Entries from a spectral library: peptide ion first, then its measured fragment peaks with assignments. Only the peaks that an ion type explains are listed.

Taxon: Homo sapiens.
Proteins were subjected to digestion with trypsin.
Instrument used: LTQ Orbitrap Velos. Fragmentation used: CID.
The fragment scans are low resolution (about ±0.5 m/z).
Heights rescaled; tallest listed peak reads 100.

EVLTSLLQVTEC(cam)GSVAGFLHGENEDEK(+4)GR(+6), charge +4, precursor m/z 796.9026
425.3	18	b4-H2O
738.4	21	b7-H2O
749.5	61	y13++
834.6	22	y15++
848.3	100	y23+++
878.0	24	y16++
906.5	72	y17++
915.0	100	y25+++
948.7	61	y26+++
965.6	22	b9-H2O
986.3	73	y8 or y18++
1101.6	96	y20++
P(correct): 99%

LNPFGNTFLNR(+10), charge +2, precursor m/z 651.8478
529.4	11	y9-H2O++ or b5
538.3	100	y9++
559.3	3	y4
595.4	5	y10++
774.4	2	y6
831.4	13	y7
832.5	8	y7 M+1
978.5	4	y8
979.5	1	y8 M+1
1058.5	3	y9-NH3
1059.4	1	y9-NH3 M+1
1075.5	10	y9
1076.5	6	y9 M+1
P(correct): 99%

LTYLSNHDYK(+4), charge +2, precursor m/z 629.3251
314.3	47	y2
360.3	30	b3-H2O
429.3	14	y3
522.3	54	y8++
566.3	17	y4
680.3	24	y5
750.4	13	y6-NH3
767.4	100	y6
768.4	44	y6 M+1
812.4	20	b7-NH3
880.4	60	y7
881.5	29	y7 M+1
926.5	11	b8-H2O
927.4	12	b8-NH3
944.4	88	b8
945.4	39	b8 M+1
1026.5	12	y8-NH3
1043.5	55	y8
1044.4	28	y8 M+1
P(correct): 99%

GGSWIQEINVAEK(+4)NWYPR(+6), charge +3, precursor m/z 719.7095
370.2	8	b4-H2O
388.3	5	b4
441.3	12	y3
483.2	8	b5-H2O
501.3	9	b5
627.4	9	y4
643.7	12	y10++
741.2	12	y5 or b7-NH3
765.0	53	y12++
828.8	99	y13++
859.2	6	b15++
885.5	100	y14++
978.7	19	y15++
P(correct): 99%